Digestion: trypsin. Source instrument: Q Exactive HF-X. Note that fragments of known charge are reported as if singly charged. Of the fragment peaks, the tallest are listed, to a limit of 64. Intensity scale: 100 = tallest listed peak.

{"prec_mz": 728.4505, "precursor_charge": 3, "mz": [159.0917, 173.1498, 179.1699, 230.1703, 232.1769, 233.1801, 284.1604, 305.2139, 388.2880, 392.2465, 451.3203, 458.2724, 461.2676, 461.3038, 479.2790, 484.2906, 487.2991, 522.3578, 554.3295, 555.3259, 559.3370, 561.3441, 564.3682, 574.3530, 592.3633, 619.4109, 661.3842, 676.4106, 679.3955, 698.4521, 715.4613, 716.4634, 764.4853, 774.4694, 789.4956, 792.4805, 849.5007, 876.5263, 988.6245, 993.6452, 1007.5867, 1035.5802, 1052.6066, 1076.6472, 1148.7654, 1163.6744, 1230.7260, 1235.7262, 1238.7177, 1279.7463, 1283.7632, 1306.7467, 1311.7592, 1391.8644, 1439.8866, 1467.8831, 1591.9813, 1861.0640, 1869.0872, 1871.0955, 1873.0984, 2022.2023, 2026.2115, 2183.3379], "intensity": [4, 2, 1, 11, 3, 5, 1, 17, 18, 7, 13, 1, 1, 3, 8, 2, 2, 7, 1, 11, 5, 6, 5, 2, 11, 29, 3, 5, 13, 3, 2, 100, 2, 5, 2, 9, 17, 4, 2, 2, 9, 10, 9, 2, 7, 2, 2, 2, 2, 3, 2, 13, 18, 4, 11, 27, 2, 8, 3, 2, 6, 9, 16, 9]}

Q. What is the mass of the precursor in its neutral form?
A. 2182.330 Da [(m/z − 1.00728) × 3].

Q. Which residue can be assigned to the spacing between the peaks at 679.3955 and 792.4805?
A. Peak-to-peak difference 113.0850; matches leucine or isoleucine (L/I), residue mass 113.0841.

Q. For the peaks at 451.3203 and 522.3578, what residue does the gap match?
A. With a residue mass of 71.0371, alanine (A) matches the gap of 71.0375.

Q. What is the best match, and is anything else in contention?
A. [TMTpro]-SSISLGWK[TMTpro]PPAK[TMTpro]
Conf.: 0.99

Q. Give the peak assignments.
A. 451.3203: y1, 522.3578: y2, 619.4109: y3, 716.4634: y4, 1148.7654: y5, 1391.8644: y7, 1591.9813: y9, 392.2465: b1, 479.2790: b2, 592.3633: b3, 679.3955: b4, 792.4805: b5, 849.5007: b6, 1035.5802: b7, 1467.8831: b8, 698.4521: y4-H2O, 461.2676: b2-H2O, 574.3530: b3-H2O, 661.3842: b4-H2O, 774.4694: b5-H2O, 564.3682: a3, 764.4853: a5, 1007.5867: a7, 1439.8866: a8, 2183.3379: precursor, 676.4106: GWK[TMTpro] internal, 789.4956: LGWK[TMTpro] internal, 159.0917: immonium W, 305.2139: tag ion